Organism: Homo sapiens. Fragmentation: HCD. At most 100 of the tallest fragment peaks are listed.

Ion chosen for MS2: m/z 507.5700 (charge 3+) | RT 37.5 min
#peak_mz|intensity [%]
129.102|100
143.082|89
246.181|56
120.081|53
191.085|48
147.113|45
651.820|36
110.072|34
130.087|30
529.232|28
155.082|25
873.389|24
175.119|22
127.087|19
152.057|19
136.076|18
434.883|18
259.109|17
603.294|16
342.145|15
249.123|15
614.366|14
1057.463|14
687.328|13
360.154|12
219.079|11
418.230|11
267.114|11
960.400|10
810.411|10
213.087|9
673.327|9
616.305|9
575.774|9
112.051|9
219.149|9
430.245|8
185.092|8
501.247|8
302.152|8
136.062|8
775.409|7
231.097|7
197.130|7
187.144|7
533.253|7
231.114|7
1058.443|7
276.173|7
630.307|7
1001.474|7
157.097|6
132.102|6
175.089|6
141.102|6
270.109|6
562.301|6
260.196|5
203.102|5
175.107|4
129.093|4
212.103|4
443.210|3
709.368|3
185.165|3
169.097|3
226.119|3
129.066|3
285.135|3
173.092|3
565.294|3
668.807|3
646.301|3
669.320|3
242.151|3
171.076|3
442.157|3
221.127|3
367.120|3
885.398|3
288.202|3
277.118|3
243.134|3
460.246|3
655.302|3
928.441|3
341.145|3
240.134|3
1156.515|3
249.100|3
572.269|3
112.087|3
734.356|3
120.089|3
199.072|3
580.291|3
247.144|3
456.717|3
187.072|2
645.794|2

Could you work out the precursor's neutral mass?
The m/z less the proton mass (1.00728), all multiplied by 3, is 1519.688 Da.

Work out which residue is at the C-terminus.
It is lysine (K).

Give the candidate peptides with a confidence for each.
SMPGFKGEGPDGDVK
Match probability: 90%

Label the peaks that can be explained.
120.081 (imm F); 129.102 (y1-18); 130.087 (y1-17); 147.113 (y1); 191.085 (a2); 219.079 (b2); 246.181 (y2); 270.109 (int(GPD)); 302.152 (int(PGF)); 341.145 (int(GEGP)); 418.230 (y4); 430.245 (int(PGFK)); 434.883 (y13^3+); 501.247 (y10^2+); 533.253 (y5); 603.294 (y12^2+); 616.305 (int(PGFKGE)); 630.307 (y6); 651.820 (y13^2+); 669.320 (y7-18); 687.328 (y7); 873.389 (y9); 1001.474 (y10)